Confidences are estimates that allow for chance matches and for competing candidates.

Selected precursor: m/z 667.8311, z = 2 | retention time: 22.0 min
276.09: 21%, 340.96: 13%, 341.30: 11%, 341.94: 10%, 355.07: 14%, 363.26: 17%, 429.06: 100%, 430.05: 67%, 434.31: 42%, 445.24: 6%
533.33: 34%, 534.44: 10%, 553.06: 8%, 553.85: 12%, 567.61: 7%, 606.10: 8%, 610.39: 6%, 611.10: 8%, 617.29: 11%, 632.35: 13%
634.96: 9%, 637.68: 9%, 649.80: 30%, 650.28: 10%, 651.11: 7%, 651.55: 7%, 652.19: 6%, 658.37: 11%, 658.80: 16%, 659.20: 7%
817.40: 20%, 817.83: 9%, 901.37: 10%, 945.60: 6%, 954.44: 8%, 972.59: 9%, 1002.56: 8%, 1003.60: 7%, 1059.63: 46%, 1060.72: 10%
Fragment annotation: y3 +STR 363.26; y4 +A 434.31; y5 +V 533.33; y6 +V 632.35; y8 +GQ 817.40; y9 +Q 945.60; y10 +G 1002.56; y11 +G 1059.63; y12++ +C[+71.0371] 617.29; b9 901.37; b10 +A 972.59; b10-H2O 954.44; b2 or y2 276.09; p-H2O++ 658.80; y5 isotope 534.44; y10 isotope 1003.60; y11 isotope 1060.72
Ranked matches:
1. TC[+71.0371]GGQGQVVASTR: likely

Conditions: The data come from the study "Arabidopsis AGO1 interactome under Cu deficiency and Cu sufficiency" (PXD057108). Derived from Arabidopsis thaliana. The study searches for proteins interacting with ARGONAUTE 1 (AGO1) in Arabidopsis seedlings grown under copper deficiency or copper sufficiency. Twin-Strep-tagged AGO1 complexes from independent transgenic lines were affinity purified and identified by tandem MS, with a TST-GFP line as a control for nonspecific binding. Protein digestion was performed with trypsin. How were the spectra acquired? On Orbitrap Fusion, using CID. The fragment scans are low resolution (about ±0.5 m/z).